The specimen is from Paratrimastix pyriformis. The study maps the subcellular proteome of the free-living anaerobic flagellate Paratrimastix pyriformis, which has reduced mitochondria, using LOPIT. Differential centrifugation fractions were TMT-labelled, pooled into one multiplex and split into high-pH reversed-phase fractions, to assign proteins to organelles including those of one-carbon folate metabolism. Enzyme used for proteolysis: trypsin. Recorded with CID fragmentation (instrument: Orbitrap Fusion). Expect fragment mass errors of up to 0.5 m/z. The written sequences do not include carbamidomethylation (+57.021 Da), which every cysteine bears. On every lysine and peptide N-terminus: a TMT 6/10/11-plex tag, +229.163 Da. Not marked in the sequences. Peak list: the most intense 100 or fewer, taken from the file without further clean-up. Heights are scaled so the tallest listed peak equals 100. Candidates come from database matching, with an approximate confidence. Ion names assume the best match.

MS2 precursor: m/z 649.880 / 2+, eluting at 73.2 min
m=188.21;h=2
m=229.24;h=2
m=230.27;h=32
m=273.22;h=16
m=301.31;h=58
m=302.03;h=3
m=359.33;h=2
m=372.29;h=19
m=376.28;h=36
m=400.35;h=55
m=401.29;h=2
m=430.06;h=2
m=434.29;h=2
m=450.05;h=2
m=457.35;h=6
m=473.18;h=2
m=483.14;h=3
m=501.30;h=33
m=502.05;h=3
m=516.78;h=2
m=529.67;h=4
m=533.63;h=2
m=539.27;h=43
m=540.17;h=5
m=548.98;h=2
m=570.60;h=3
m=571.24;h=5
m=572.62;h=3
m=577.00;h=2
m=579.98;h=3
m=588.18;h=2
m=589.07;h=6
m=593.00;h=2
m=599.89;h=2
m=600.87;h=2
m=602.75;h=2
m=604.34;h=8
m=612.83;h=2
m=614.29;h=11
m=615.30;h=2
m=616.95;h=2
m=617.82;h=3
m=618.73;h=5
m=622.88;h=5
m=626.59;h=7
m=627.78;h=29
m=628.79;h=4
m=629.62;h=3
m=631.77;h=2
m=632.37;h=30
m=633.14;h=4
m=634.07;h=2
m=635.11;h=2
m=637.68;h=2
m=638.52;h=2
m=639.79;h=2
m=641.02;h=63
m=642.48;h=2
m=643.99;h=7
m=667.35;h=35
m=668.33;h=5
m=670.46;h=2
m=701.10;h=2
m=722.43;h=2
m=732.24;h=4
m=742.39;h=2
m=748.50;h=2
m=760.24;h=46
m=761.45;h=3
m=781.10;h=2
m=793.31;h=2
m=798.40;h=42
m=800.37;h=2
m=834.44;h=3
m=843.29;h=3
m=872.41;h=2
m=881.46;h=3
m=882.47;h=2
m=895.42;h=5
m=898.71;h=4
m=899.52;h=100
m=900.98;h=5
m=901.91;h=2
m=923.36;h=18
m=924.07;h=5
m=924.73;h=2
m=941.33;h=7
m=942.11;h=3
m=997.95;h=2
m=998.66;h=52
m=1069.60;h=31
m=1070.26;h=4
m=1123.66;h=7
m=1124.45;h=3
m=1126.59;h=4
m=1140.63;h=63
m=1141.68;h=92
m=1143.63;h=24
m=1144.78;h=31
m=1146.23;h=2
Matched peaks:
376.28	y(1)
539.27	y(2)
667.35	y(3)
798.40	y(4)
899.52	y(5)
998.66	y(6)
301.31	b(1)
400.35	b(2)
501.30	b(3)
632.37	b(4)
760.24	b(5)
923.36	b(6)
359.33	y(1)-17
881.46	y(5)-18
614.29	b(4)-18
273.22	a(1)
372.29	a(2)
473.18	a(3)
604.34	a(4)
641.02	parent-18^2
401.29	b(2) 13C
540.17	y(2) 13C
615.30	b(4)-18 13C
668.33	y(3) 13C
Best candidate: AVTMQYK
Confidence in the match: confident, 99%
Other candidates: none
Mods: only the fixed ones | Chemical formula: C53[13C]8H101N11[15N]2O15S | Calculated mass: 1297.7470 Da | Bonds covered: 6 of 6 | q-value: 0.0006 | Protein match: Uncharacterized protein (PAPYR_8391, A0ABQ8UEX9) | Protein positions: 907-913 | Taxon: Paratrimastix pyriformis | Order not fixed by the main ion series: none